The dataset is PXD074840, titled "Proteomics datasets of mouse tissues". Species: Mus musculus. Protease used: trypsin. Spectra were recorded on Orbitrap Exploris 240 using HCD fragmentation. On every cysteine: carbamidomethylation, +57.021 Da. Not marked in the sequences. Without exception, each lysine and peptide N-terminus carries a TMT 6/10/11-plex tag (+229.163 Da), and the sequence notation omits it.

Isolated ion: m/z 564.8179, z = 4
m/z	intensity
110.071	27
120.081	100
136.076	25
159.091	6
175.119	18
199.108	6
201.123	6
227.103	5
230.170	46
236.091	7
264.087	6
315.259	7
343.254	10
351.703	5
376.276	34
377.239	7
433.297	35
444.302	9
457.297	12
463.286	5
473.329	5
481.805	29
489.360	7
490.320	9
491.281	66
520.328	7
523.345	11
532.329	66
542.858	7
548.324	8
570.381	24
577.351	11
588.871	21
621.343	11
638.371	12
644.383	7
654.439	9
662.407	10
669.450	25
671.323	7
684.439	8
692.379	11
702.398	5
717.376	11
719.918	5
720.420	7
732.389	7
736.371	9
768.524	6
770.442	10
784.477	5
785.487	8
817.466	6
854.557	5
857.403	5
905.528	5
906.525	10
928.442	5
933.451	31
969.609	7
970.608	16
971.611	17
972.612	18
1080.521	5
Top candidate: FNPETDFLTGKDGK
How sure: 0.99
Formula: C94[13C]12H165N20[15N]3O30
Calculated monoisotopic mass: 2255.2406 Da
Precursor error: +0.8 ppm
Share of listed intensity explained: 53%
Bond coverage: 11 of 13
Fragment annotation:
- imm(F), 120.081
- int. PE-CO, 199.108
- int. PE, 227.103
- tag ion, 230.170
- y1, 376.276
- b1, 377.239
- y2, 433.297
- a2, 463.286
- y5(2+), 481.805
- b2, 491.281
- y6(2+), 532.329
- y3, 548.324
- y7(2+), 588.871
- y8(2+), 662.407
- b4, 717.376
- y9(2+), 719.918
- y9(2+) isotope, 720.420
- y10(2+), 770.442
- b6, 933.451
- b7, 1080.521